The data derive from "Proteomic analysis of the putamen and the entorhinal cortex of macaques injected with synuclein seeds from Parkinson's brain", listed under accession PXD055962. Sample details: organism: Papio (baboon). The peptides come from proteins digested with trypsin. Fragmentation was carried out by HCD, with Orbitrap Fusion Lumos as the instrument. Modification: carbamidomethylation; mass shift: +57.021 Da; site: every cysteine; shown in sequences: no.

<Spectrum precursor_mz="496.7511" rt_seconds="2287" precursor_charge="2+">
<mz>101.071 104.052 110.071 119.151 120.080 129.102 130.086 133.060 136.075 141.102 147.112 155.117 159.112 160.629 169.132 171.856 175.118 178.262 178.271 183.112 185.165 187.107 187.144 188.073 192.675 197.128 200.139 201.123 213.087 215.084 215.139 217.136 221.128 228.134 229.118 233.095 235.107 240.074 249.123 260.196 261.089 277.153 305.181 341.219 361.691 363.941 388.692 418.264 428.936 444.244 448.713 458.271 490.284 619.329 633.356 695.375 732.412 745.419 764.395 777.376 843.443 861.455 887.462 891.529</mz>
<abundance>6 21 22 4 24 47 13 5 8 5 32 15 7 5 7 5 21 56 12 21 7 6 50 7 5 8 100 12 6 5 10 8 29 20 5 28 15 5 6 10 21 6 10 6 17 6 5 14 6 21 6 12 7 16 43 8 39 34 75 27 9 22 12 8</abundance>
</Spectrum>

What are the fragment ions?
104.052	immonium M
129.102	y1-H2O
130.086	y1-NH3
147.112	y1
233.095	a2
260.196	y2
261.089	b2
490.284	y4
619.329	y5
732.412	y6
843.443	y7-H2O
861.455	y7

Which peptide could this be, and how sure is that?
MELEETIK [99%]
Looks chimeric with: NLMSQLGTK, 2+, precursor 496.26. Ions: b2 228.134, y3 305.181, y4 418.264, y6 633.356, y7 764.395